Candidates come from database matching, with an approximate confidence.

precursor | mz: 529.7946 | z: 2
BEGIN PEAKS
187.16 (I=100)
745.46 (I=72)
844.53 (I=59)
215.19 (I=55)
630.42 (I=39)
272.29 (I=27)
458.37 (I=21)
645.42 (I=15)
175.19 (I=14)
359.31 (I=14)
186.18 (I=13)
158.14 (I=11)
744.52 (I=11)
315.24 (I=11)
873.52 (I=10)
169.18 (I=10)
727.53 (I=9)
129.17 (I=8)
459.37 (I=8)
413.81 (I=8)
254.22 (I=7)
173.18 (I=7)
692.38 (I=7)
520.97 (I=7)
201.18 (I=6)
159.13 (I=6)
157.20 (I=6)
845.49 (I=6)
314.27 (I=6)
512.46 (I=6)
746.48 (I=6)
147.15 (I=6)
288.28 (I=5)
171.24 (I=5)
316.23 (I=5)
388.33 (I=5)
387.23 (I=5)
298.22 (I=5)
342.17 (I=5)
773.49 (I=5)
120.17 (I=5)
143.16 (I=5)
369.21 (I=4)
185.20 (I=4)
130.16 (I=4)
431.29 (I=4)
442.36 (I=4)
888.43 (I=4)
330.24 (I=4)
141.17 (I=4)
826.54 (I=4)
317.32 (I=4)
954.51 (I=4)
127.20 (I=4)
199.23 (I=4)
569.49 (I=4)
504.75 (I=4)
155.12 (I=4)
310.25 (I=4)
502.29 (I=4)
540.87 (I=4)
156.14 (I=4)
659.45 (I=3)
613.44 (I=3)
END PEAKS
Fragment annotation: 175.19 (y1 +R), 288.28 (y2 +L), 359.31 (y3 +A), 458.37 (y4 +V), 630.42 (y6 +TA), 745.46 (y7 +D), 844.53 (y8 +V), 215.19 (b2 +DV), 314.27 (b3 +V), 157.20 (y1-H2O), 158.14 (y1-NH3), 613.44 (y6-NH3), 727.53 (y7-H2O), 826.54 (y8-H2O), 413.81 (y8-H2O++), 187.16 (a2), 502.29 (a5), 459.37 (y4 isotope), 746.48 (y7 isotope), 845.49 (y8 isotope)
Plausible peptides:
  DVVDTAVALR 99%
Error: -2.0 ppm
Share of listed intensity explained: 62%
Precursor neutral mass: 1057.575 Da

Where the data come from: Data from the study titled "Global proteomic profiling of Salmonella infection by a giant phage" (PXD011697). Conditions of this sample: organism: Salmonella enterica serovar Typhimurium; material: cells; medium: M9CA medium with glucose. Cleavage enzyme: trypsin. Note that the instrument was Orbitrap Fusion Lumos. Fragment tolerance: 0.5 m/z.